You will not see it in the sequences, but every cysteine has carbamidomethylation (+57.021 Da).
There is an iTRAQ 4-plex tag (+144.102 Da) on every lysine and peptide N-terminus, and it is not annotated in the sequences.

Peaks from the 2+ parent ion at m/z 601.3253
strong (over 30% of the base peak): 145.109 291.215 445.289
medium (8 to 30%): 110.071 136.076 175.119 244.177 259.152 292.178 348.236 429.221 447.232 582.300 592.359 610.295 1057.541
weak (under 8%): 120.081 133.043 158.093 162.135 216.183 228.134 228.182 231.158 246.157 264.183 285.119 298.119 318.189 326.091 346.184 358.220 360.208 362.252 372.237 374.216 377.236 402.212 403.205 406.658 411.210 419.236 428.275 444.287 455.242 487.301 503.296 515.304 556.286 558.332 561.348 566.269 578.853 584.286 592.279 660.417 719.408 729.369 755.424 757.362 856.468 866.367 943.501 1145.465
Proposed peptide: NSTYFPGK
Estimated confidence: 0.99
Modified residues: only the fixed ones
Formula: C50[13C]6H84N12[15N]2O15
Mass error: -1.8 ppm
Matched intensity: 62%
Bond coverage: 7 of 7
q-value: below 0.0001
Organism: Mus musculus
Residues the ladder does not order: none
Peaks accounted for:
120.081 → imm. F
136.076 → imm. Y
145.109 → tag ion
231.158 → a1
259.152 → b1
291.215 → y1
318.189 → a2
346.184 → b2
348.236 → y2
419.236 → a3
429.221 → b3-H2O
445.289 → y3
447.232 → b3
582.300 → a4
592.279 → b4-H2O
592.359 → y4
610.295 → b4
729.369 → a5
755.424 → y5
757.362 → b5
856.468 → y6
943.501 → y7

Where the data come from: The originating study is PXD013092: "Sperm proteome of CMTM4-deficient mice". Origin (species): Mus musculus. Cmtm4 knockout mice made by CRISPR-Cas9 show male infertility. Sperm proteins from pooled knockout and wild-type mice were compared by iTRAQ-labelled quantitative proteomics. The sample: material: sperm; itraq mix: Cmtm4 knockout and wild type. Enzyme: trypsin. Data were collected on Q Exactive.